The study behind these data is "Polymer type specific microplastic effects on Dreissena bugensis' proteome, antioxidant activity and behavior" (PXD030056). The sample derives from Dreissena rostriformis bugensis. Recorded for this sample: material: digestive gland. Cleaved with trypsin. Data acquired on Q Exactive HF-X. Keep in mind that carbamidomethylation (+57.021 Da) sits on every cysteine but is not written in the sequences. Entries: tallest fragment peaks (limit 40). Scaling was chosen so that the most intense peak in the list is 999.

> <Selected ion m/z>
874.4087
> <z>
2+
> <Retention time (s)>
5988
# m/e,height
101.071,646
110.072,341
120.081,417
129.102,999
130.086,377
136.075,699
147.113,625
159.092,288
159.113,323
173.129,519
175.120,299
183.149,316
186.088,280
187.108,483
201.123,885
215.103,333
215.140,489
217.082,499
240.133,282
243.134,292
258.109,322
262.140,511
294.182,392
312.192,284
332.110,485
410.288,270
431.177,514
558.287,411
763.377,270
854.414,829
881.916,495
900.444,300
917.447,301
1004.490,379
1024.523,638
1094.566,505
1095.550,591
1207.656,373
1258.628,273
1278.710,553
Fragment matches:
- 147.113: y1 +K
- 294.182: y2 +F
- 854.414: y8
- 1024.523: y10 +GI
- 1095.550: y11 +A
- 1258.628: y12 +Y
- 129.102: y1-H2O
- 130.086: y1-NH3
- 101.071: immonium Q
- 120.081: immonium F
- 136.075: immonium Y
Proposed sequence: MTQEYAGIGGNANFFK
Conf.: 90%
Mods: none | Molecular formula: C78H114N20O24S | Precursor mass error: -0.4 ppm | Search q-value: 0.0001 | Source protein: Bacterial surface antigen (D15) domain-containing protein (DPMN_100312, A0A9D4R916) | Residues: 259-274 | Residues the ladder does not order: M1-E4, G7-I8, G9-F14